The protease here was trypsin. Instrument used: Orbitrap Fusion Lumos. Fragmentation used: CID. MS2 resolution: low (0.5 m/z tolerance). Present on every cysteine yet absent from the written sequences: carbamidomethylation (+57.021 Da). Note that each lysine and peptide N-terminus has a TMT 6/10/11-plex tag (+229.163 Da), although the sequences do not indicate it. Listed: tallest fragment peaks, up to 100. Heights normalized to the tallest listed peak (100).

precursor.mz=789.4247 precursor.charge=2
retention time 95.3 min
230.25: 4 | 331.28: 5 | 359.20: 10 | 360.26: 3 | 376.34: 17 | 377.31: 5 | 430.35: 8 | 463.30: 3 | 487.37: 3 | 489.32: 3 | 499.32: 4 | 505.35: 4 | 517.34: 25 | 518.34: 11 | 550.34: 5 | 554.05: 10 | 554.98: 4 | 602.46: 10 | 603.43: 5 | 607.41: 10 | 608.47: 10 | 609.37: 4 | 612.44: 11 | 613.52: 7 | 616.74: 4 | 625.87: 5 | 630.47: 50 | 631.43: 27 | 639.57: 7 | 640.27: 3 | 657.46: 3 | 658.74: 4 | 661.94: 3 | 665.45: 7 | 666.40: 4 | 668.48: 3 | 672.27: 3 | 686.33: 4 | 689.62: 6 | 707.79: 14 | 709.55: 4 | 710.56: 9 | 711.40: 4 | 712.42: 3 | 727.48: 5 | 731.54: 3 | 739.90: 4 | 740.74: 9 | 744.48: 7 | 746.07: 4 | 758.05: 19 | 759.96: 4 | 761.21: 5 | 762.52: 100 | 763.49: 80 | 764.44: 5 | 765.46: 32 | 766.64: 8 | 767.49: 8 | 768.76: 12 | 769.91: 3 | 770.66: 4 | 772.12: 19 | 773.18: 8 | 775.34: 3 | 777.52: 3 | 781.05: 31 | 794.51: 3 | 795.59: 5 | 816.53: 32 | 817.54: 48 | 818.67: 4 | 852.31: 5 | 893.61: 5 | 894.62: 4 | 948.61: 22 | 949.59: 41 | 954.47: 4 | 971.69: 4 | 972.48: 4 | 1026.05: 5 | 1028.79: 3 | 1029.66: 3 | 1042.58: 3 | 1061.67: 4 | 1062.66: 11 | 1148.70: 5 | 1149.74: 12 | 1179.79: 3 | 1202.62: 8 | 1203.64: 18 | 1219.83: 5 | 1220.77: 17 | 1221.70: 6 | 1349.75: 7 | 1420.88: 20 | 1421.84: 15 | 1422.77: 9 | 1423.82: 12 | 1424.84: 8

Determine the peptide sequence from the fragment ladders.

Converting the precursor at m/z 789.4247 (2+) to neutral mass gives 1576.835 Da.

Start at 19.018 (water plus a proton) and follow the y series from the C-terminus:
y1 376.34: +357.32 = K(+229.16)
y2 505.35: +129.01 = E
y3 665.45: +160.10 = C(+57.02)
y4 762.52: +97.07 = P
y5 948.61: +186.09 = W
y6 1061.67: +113.06 = L/I
y7 1148.70: +87.03 = S
y8 1219.83: +71.13 = A
Subtract the last y ion from the whole peptide (MH+): 358.01 = E with the terminal +229.16

b ions: N-terminus first, starting mass one proton (1.007):
b1 359.20: +358.19 = E with the terminal +229.16
b2 430.35: +71.15 = A
b3 517.34: +86.99 = S
b4 630.47: +113.13 = L/I
b5 816.53: +186.06 = W
b? 1202.62: +386.09 = a stretch that the mass alone does not identify
Last b -> MH+ - H2O (whole peptide): 357.21 = K(+229.16)

The peptide matched here is EASLWPCEK; its mass is calculated as 1576.833 Da. These steps cannot tell L from I.

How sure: secure, 99%
Fragment matches: 331.28 = a1; 359.20 = b1; 360.26 = b1 isotope; 376.34 = y1; 377.31 = y1 isotope; 430.35 = b2; 487.37 = y2-18; 489.32 = a3; 499.32 = b3-18; 505.35 = y2; 517.34 = b3; 518.34 = b3 isotope; 602.46 = a4; 612.44 = b4-18; 630.47 = b4; 665.45 = y3; 744.48 = y4-18; 762.52 = y4; 816.53 = b5; 948.61 = y5; 1061.67 = y6; 1148.70 = y7; 1202.62 = b8; 1219.83 = y8